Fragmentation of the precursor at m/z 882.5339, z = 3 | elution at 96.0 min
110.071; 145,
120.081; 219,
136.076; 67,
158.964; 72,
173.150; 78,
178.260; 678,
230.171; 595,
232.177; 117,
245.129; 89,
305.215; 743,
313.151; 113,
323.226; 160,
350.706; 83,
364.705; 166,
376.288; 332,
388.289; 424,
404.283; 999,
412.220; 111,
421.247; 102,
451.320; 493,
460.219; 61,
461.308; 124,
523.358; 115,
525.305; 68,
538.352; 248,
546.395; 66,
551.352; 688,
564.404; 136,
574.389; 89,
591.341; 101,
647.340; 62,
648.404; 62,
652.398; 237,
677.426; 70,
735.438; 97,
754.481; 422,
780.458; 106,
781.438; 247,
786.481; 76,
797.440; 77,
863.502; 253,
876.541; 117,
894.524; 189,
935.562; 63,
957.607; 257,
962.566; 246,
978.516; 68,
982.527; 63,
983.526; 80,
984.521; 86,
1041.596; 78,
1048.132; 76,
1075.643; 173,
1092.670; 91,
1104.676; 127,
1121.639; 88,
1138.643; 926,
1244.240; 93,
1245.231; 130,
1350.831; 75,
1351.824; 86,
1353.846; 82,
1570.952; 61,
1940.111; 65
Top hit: [TMTpro]-VFPSQVLK[TMTpro]PFLENSK[TMTpro]
Conf.: almost certain, 99%
Next best: nothing close
Modified residues: a TMTpro tag on the N-terminus, a TMTpro tag on K8 and a TMTpro tag on K15
Molecular formula: C106[13C]21H204N22[15N]6O31
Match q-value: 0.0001
From protein: Large ribosomal subunit protein uL10m (Mrpl10, Q3TBW2)
Protein positions: 125-139
Neutral mass: 2644.580 Da
Residues whose order the peaks leave open: none
Peak identities:
120.081 → immonium F
245.129 → int(FP)
305.215 → intact tag
313.151 → int(PSQ)
376.288 → a1
404.283 → b1
412.220 → int(PSQV)
451.320 → y1
460.219 → int(FPSQ)
523.358 → a2
525.305 → int(PSQVL)
538.352 → y2
546.395 → int(LK[TMTpro])
551.352 → b2
648.404 → b3
652.398 → y3
735.438 → b4
754.481 → b8²⁺
781.438 → y4
863.502 → b5
876.541 → b10²⁺
894.524 → y5
957.607 → int(PSQVLK[TMTpro])
962.566 → b6
1041.596 → y6
1048.132 → y13²⁺
1075.643 → b7
1138.643 → y7
1570.952 → y8

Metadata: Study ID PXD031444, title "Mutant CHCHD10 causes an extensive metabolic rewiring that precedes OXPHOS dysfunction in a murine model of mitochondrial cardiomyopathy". The origin of the sample is Mus musculus. The sample: material: heart. Digestion of the proteins employed trypsin. MS2 spectra: HCD, acquired on Orbitrap Fusion Lumos.